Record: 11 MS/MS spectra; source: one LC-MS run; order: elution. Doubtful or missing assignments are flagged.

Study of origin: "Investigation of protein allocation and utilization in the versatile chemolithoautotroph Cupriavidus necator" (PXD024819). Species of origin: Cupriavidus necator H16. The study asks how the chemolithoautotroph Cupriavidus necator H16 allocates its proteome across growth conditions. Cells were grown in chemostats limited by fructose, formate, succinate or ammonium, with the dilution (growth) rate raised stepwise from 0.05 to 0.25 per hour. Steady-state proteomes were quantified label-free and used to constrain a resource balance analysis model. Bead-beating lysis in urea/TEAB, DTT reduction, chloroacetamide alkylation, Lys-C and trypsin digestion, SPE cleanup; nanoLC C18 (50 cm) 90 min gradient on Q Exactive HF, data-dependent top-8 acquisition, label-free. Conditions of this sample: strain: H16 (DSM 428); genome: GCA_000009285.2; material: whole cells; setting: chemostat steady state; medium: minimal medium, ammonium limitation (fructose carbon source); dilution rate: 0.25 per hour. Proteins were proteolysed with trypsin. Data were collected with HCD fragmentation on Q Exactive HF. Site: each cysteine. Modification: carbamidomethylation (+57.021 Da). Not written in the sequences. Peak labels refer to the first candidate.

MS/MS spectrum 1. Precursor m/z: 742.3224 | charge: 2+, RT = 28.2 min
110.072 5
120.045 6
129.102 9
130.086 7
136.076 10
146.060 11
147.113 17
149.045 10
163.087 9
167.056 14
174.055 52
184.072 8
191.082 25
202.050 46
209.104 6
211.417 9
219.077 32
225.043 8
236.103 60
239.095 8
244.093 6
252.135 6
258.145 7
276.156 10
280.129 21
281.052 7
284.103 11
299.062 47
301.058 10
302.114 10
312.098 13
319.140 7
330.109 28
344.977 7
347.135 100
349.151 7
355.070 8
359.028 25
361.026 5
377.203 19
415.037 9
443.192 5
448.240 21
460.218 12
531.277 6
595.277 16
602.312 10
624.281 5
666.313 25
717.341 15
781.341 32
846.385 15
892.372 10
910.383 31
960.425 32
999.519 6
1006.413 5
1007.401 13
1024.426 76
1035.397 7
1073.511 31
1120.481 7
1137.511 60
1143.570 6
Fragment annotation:
mz,ion
129.102,y1-18
130.086,y1-17
147.113,y1
191.082,a1
244.093,int NE
258.145,y2-18
276.156,y2
319.140,a2
330.109,b2-17
347.135,b2
377.203,y3
443.192,b3-17
448.240,y4
460.218,b3
531.277,y5-64
595.277,y5
602.312,y6-64
624.281,y11-18^2
666.313,y6
717.341,y7-64
781.341,y7
846.385,y8-64
892.372,y8-18
910.383,y8
960.425,y9-64
1006.413,y9-18
1007.401,y9-17
1024.426,y9
1073.511,y10-64
1120.481,y10-17
1137.511,y10
Top candidate: W[Dioxidation]QLNEDAM[Oxidation]ATEK, probability 90%
Chemical formula: C61H94N16O25S
Error: +0.4 ppm
Order taken from the database: W1-Q2

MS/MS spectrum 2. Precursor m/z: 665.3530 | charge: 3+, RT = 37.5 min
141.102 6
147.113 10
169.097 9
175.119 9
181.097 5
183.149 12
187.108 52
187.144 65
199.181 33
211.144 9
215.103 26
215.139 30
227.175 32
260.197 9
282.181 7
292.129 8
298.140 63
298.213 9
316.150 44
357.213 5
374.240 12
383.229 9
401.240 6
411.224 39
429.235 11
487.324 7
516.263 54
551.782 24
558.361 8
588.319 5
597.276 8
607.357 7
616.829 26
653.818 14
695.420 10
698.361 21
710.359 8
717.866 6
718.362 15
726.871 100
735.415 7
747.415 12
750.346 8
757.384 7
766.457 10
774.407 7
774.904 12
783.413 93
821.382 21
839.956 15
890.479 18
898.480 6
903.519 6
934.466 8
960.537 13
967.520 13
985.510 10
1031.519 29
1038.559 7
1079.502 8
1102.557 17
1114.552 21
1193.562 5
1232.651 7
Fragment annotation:
mz,ion
147.113,y1
187.108,a2
187.144,int TI-28
199.181,int II-28
215.103,b2
215.139,int TI
227.175,int II
260.197,y2
298.140,b3-18
316.150,b3
357.213,y3-17
374.240,y3
401.240,a4
411.224,b4-18
429.235,b4
487.324,y4
558.361,y5
588.319,y11^2
616.829,y12^2
695.420,y6
698.361,y13^2
717.866,y14-18^2
718.362,y14-17^2
726.871,y14^2
766.457,y7
774.407,y15-18^2
774.904,y15-17^2
783.413,y15^2
839.956,y16^2
890.479,y17^2
903.519,y8
960.537,y9
1232.651,y12
Top candidate: N[Deamidated]VTIIGYGSQGHAHALNLK, probability 98%
Chemical formula: C88H140N26O27
Error: -0.5 ppm
Order taken from the database: N1-V2, S9-Q10

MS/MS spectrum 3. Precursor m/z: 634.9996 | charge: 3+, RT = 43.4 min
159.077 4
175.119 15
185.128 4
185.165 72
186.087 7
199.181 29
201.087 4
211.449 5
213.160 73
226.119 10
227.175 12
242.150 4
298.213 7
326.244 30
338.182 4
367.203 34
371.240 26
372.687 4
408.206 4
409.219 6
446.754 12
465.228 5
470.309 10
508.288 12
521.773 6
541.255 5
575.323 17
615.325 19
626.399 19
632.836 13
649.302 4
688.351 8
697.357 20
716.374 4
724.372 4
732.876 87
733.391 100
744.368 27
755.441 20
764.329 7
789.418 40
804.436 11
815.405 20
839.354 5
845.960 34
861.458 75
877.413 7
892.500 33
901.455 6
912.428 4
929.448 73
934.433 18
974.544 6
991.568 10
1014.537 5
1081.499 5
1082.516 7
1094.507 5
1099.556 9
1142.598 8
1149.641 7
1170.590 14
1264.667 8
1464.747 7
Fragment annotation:
mz,ion
175.119,y1
186.087,int AN
201.087,int EA
226.119,int PQ
242.150,int IGA
338.182,y2
367.203,y6^2
372.687,b6^2
408.206,b7^2
409.219,y3
465.228,b8^2
508.288,y4
521.773,b9^2
615.325,b5
716.374,y6-17
744.368,b6
804.436,y7
815.405,b7
861.458,y8
901.455,a8
912.428,b8-17
929.448,b8
974.544,y9
1099.556,b10
1142.598,y11-17
1170.590,b11
Top candidate: [Delta:H(2)C(2)]-REFGVEANIGAPQVAYR, probability 45% or another sequence or form, probability 55%

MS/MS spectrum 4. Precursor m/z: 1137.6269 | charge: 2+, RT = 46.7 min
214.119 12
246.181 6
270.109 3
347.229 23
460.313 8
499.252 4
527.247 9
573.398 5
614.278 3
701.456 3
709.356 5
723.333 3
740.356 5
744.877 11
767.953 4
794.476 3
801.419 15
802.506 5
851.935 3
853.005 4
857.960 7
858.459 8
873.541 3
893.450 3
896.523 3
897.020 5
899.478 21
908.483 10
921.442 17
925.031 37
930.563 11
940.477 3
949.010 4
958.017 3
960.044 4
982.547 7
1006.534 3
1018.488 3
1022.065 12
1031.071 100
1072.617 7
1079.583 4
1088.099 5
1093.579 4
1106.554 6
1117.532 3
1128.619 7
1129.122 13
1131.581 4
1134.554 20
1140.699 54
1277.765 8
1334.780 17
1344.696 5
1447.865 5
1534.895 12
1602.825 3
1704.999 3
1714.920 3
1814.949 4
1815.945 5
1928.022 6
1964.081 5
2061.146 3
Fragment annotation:
mz,ion
214.119,b2
246.181,y2
270.109,int PN[Deamidated]G
347.229,y3
460.313,y4
527.247,int PN[Deamidated]GSGI
573.398,y5
701.456,y7
723.333,b8-17
740.356,b8
767.953,y16^2
802.506,y8
853.005,y18^2
873.541,y9
896.523,y19^2
897.020,y19^2 iso1
925.031,y20^2
930.563,y10
940.477,b10
982.547,y21^2
1006.534,b22-17^2
1022.065,y22-18^2
1031.071,y22^2
1079.583,y23-17^2
1088.099,y23^2
1106.554,a12
1117.532,b12-17
1128.619,precursor-18^2
1129.122,precursor-17^2
1134.554,b12
1140.699,y12
1277.765,y13
1334.780,y14
1344.696,b14
1447.865,y15
1534.895,y16
1704.999,y18
1814.949,b20
1815.945,b20 iso1
1928.022,b21
1964.081,y21
2061.146,y22
Top candidate: VNPN[Deamidated]GSGISLGHPIGATGALITVK, probability 99%
Chemical formula: C100H168N28O32
Error: +0.6 ppm
Order taken from the database: G7-I8, P13-I14, G18-A19, V23-K24

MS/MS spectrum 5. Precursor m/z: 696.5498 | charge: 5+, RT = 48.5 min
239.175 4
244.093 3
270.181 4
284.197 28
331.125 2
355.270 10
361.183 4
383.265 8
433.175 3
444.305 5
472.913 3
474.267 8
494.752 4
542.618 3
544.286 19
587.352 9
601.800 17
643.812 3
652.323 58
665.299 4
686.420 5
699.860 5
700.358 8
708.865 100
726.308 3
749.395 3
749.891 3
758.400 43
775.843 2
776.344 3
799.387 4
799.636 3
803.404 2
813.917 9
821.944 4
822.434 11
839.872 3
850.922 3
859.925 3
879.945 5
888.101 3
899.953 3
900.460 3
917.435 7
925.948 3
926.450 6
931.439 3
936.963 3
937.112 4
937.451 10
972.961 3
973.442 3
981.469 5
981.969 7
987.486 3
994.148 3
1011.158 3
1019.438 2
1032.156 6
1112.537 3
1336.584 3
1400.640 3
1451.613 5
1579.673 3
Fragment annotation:
mz,ion
244.093,int DQ
270.181,int GLV
284.197,b3
331.125,int TND
355.270,a4
383.265,b4
433.175,int N[Deamidated]GLM[Oxidation]
444.305,y3
472.913,y11^3
494.752,y7^2
544.286,y8^2
601.800,y9^2
643.812,y10-17^2
652.323,y10^2
699.860,y11-18^2
700.358,y11-17^2
708.865,y11^2
749.395,y12-18^2
749.891,y12-17^2
758.400,y12^2
813.917,y13-17^2
822.434,y13^2
850.922,b16-18^2
859.925,b16^2
879.945,y14^2
888.101,y22^3
917.435,b17^2
936.963,y15^2
937.112,y23^3
937.451,y23^3 iso1
972.961,b18-17^2
981.469,b18^2
981.969,b18^2 iso1
987.486,y16^2
1032.156,y26^3
1112.537,y18^2
Top candidate: LGLVN[Deamidated]GLM[Oxidation]TTVHSYTNDQVLTDVYHEDLRR via the M+2 peak, probability 90%
Chemical formula: C150H238N42O51S
Order taken from the database: L1-L3, N5-L7, T9-H12, S13-Y14, Y24-D27, L28-R30

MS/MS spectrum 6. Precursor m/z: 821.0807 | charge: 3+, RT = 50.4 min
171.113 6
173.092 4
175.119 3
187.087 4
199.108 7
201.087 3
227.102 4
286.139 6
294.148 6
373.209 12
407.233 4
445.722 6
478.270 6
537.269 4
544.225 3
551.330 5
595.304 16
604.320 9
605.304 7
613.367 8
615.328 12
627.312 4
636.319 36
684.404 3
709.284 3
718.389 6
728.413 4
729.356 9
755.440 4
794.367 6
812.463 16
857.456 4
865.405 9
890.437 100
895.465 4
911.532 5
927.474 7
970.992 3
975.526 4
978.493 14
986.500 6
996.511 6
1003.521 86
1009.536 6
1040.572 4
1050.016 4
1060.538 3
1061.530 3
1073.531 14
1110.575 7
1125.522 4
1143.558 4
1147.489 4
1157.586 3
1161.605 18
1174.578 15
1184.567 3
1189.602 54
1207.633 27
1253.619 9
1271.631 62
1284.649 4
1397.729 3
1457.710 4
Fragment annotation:
mz,ion
171.113,int LG
199.108,int PT
286.139,int LGD
294.148,y2
407.233,y3
445.722,b8^2
478.270,y4
537.269,y9^2
544.225,int PTSEE
551.330,y5-64
595.304,b10^2
604.320,y11-64^2
605.304,b5
615.328,y5
627.312,y11-18^2
636.319,y11^2
718.389,b6
728.413,y6
729.356,y12^2
857.456,y7
890.437,b8
975.526,a9
986.500,y8
1003.521,b9
1009.536,y9-64
1073.531,y9
1110.575,y10-64
1161.605,a10
1174.578,y10
1189.602,b10
1207.633,y11-64
1253.619,y11-18
1271.631,y11
1457.710,y12
Top candidate: GRDIYLGDIWPTSEEIHALM[Oxidation]K via the M+1 peak, probability 99%
Chemical formula: C110H170N28O34S
Order taken from the database: G1-Y5, G7-D8, M20-K21

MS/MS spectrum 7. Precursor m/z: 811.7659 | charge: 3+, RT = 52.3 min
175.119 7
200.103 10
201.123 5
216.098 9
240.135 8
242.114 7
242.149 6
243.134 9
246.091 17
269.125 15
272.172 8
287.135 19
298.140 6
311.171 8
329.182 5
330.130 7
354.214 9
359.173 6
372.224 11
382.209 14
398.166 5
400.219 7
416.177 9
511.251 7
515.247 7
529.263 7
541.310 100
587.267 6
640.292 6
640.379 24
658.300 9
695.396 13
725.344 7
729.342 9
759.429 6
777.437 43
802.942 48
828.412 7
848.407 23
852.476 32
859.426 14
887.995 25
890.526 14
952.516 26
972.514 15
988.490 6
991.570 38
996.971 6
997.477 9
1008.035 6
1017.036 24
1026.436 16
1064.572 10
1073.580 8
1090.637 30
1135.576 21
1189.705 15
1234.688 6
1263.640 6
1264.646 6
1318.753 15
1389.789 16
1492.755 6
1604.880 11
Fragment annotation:
mz,ion
175.119,y1
200.103,b3
201.123,int SL
216.098,int SQ
243.134,int LE
269.125,b4-18
272.172,y2
287.135,b4
329.182,int AGSL
330.130,int EEA
372.224,a5
382.209,b5-18
400.219,b5
416.177,int SQAE
511.251,b6-18
529.263,b6
541.310,y5
640.292,b7-18
640.379,y6
658.300,b7
695.396,y13^2
729.342,b8
759.429,y14^2
777.437,y7
802.942,y15^2
828.412,b9
852.476,y16^2
887.995,y17^2
890.526,y8
952.516,y18^2
991.570,y9
1008.035,y19-18^2
1017.036,y19^2
1064.572,y20-18^2
1073.580,y20^2
1090.637,y10
1189.705,y11
1318.753,y12
1389.789,y13
1604.880,y15
Top candidate: AAGSLEEAVSQAEVVTLHVPATPR via the M+1 peak, probability 99%
Chemical formula: C105H174N30O36
Order taken from the database: A1-G3, P20-T22

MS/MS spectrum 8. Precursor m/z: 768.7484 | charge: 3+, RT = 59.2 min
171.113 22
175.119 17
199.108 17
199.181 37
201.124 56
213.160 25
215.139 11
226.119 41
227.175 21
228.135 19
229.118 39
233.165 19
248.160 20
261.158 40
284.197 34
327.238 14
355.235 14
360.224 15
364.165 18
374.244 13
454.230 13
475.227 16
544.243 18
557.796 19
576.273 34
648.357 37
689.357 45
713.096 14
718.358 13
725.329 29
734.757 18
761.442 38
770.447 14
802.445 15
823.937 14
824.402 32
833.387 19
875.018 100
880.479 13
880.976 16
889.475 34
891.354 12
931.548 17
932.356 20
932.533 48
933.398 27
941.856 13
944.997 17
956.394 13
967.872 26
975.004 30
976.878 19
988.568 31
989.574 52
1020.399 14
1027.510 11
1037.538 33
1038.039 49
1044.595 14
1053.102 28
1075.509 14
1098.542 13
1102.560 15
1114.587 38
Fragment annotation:
mz,ion
199.181,a2
201.124,y4-17^2
226.119,int GAP
227.175,b2
228.135,int GGL
248.160,y2
284.197,b3
327.238,a4
355.235,b4
648.357,y6
761.442,y7
931.548,y9
975.004,y19^2
988.568,y10
989.574,y10 iso1
Top candidate: LIGAPPGYVGFDQGGLLTEAVTK via the M+1 peak, probability 90%
Chemical formula: C106H167N25O32
Order taken from the database: P5-Q13, G15-L16, T18-V21, T22-K23
Probable second peptide in the scan: FLIVSNLATETPQSIITGNER [z=3] - y1 175.119, b2 261.158, b3 374.244, y4 475.227, y5 576.273, y6 689.357, y7 802.445, y8 889.475, y10 1114.587

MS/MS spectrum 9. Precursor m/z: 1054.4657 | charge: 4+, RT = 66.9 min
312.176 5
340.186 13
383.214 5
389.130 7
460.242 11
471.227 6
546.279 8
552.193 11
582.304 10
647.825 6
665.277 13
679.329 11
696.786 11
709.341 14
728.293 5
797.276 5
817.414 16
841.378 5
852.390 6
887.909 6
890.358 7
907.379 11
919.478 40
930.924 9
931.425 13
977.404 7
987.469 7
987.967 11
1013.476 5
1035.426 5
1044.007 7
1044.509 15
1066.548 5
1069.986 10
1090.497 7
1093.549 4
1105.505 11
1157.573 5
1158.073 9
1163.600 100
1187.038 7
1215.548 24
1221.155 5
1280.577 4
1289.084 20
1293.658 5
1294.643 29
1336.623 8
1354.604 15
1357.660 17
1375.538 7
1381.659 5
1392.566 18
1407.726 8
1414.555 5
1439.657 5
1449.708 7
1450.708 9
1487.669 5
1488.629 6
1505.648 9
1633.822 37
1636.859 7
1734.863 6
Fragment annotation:
mz,ion
312.176,y2
340.186,int PEL
383.214,y3
389.130,b4
460.242,y7^2
471.227,int PELM
546.279,y4
552.193,b5
582.304,y9^2
647.825,y10^2
665.277,b6
709.341,y5
817.414,y13^2
890.358,b8-17
907.379,b8
919.478,y7
1066.548,y8
1069.986,y17^2
1105.505,y18^2
1163.600,y9
1187.038,y19^2
1215.548,y20^2
1280.577,y21-17^2
1289.084,y21^2
1294.643,y10
1354.604,y22^2
1375.538,b14-17
1392.566,b14
1407.726,y11
1439.657,y24^2
1488.629,b15-17
1505.648,b15
1633.822,y13
1734.863,y14
Top candidate: ASDDYLNQGAGDQGLMFGYACDETPELMPFPIYYAHR via the M+2 peak, probability 99%
Chemical formula: C187H266N46O60S3
Order taken from the database: A1-D4, N7-Q8, G9-Q13, C21-E23, P25-E26, P31-I32, H36-R37

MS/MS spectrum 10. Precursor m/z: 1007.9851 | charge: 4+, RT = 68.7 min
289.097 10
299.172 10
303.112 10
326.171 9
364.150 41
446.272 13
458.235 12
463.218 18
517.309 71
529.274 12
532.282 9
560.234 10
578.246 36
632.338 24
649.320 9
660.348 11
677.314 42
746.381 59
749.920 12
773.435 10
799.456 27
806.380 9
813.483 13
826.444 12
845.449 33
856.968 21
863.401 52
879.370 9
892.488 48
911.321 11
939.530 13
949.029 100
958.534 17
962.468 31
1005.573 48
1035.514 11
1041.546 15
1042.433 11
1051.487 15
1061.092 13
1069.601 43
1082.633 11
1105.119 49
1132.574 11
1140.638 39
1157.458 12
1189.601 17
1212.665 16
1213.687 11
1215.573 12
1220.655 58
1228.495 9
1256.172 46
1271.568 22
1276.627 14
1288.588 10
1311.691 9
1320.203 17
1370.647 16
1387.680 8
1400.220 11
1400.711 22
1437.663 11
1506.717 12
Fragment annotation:
mz,ion
289.097,int CQ
303.112,int ACA
364.150,b3
446.272,y4
463.218,b4
517.309,y5
560.234,b5-18
578.246,b5
632.338,y6
649.320,a6
677.314,b6
746.381,y7
749.920,y14^2
799.456,y15^2
845.449,y8
856.968,y16^2
879.370,b8
892.488,y17^2
949.029,y18^2
958.534,y9
1005.573,y19^2
1042.433,b9
1061.092,y20-17^2
1069.601,y20^2
1105.119,y21^2
1140.638,y22^2
1157.458,b10
1220.655,y23^2
1228.495,b11
1256.172,y24^2
1311.691,y25-17^2
1320.203,y25^2
1400.220,y26^2
1400.711,y26^2 iso1
Top candidate: AYEVDVSDYDACQACAAQILADVGRVDILVNN[Deamidated]AGITR via the M+2 peak, probability 90%
Chemical formula: C170H272N48O61S2
Order taken from the database: A1-E3, S7-D8, G24-I28, G34-R37

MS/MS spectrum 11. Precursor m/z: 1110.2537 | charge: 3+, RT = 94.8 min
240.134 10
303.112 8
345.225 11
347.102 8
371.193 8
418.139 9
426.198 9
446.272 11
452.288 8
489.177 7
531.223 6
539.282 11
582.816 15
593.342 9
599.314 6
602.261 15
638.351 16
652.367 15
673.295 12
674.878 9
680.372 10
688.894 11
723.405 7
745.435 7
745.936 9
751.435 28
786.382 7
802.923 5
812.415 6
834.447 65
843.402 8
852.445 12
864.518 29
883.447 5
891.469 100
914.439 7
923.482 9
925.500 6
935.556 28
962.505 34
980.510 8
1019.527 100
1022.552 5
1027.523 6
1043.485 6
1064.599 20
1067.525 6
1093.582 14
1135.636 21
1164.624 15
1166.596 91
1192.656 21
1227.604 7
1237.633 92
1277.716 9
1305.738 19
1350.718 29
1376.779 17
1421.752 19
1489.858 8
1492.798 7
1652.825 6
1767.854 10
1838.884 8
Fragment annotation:
mz,ion
240.134,int PAA
303.112,int CAA
345.225,y3
347.102,int ADC
371.193,int AGEL
418.139,int ADCA
426.198,int PAAGE
446.272,y4
452.288,b5
539.282,int PAAGEL
593.342,y5
638.351,b7
680.372,y6
751.435,b8
834.447,y8
864.518,b9
891.469,y9
935.556,b10
962.505,y10
1019.527,y11
1064.599,b11
1135.636,b12
1166.596,y12
1192.656,b13
1237.633,y13
1305.738,b14
1350.718,y14
1376.779,b15
1421.752,y15
1489.858,b16
1492.798,y16
1652.825,y17
1767.854,y18
1838.884,y19
Top candidate: VLPAAGELLAEAGIALADCAAIAFGAGPGSFTGLR via the M+1 peak, probability 99%
Chemical formula: C149H239N39O45S
Order taken from the database: V1-A5, G6-E7, P28-G29, G33-R35